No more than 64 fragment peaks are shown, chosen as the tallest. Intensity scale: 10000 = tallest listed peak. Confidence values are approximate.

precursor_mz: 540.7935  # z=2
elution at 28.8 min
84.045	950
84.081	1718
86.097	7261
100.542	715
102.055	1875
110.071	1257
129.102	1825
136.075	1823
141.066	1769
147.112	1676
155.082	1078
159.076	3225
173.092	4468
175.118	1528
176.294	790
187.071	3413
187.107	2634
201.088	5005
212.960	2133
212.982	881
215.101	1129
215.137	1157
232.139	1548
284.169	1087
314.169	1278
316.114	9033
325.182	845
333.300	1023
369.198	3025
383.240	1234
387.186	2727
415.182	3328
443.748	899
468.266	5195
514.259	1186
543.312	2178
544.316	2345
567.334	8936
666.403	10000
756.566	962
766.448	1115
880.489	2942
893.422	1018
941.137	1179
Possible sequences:
1) AEDVVVVHGR | firm
Modifications: none
Chemical formula: C46H77N15O15
Theoretical neutral mass: 1079.5724 Da
Precursor mass error: +0.1 ppm
Matched intensity: 63%
Cleavages seen: 8 of 9
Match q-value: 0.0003
Observed mass: 1079.572 Da
Residues whose order the peaks leave open: A1-E2
Fragment matches:
84.05 → immonium E-H2O
102.06 → immonium E
110.07 → immonium H
173.09 → a2
175.12 → y1
187.11 → int. DV-CO
201.09 → b2
215.10 → int. DV
232.14 → y2
284.17 → y5 2+
314.17 → int. DVV
316.11 → b3
369.20 → y3
383.24 → y7 2+
387.19 → a4
415.18 → b4
468.27 → y4
514.26 → b5
567.33 → y5
666.40 → y6
880.49 → y8

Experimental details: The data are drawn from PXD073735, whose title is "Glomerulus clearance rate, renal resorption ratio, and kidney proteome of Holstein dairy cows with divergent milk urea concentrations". Source species: Bos taurus. Sample details: strain: German Holstein; material: kidney cortex and medulla; medium: total mixed ration, 15% crude protein. Protease for the digest: trypsin. Acquisition instrument: Q Exactive HF.